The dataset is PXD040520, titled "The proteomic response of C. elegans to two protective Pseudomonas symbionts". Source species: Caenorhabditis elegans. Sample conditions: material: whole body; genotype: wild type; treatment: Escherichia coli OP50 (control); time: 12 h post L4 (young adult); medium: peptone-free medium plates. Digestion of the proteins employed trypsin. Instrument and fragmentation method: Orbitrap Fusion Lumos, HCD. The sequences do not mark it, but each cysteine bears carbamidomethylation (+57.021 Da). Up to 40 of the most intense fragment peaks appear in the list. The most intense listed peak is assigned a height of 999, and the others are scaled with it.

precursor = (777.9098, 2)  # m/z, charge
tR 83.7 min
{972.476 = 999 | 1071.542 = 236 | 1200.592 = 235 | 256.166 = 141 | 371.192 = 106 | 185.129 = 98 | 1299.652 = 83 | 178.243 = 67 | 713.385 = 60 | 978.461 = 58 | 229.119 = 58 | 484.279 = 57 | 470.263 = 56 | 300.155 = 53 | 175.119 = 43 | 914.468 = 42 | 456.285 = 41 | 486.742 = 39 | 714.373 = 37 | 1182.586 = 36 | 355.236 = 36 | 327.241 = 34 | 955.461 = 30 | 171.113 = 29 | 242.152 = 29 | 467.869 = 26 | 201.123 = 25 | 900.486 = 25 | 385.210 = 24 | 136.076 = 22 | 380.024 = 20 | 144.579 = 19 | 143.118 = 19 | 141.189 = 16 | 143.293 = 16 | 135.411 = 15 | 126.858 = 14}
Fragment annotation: internal AV-CO at 143.118 | internal AV at 171.113 | y1 at 175.119 | b2 at 185.129 | internal VE-CO at 201.123 | internal VE at 229.119 | internal QL at 242.152 | b3 at 256.166 | internal AVE at 300.155 | a4 at 327.241 | b4 at 355.236 | internal EQL at 371.192 | a5 at 456.285 | b5 at 484.279 | y8^2+ at 486.742 | y8-NH3 at 955.461 | y8 at 972.476 | y9 at 1071.542 | y10-H2O at 1182.586 | y10 at 1200.592 | y11 at 1299.652
Potential peptides: {"IAAVEVPSNEQLER": "probable, 90%"}
Elemental formula: C66H111N19O24
Precursor error: +0.1 ppm
Intensity explained: 82%
Bonds covered: 6 of 13
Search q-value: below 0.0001
Neutral mass: 1553.805 Da
Residues whose order the peaks leave open: I1-A2, P7-E13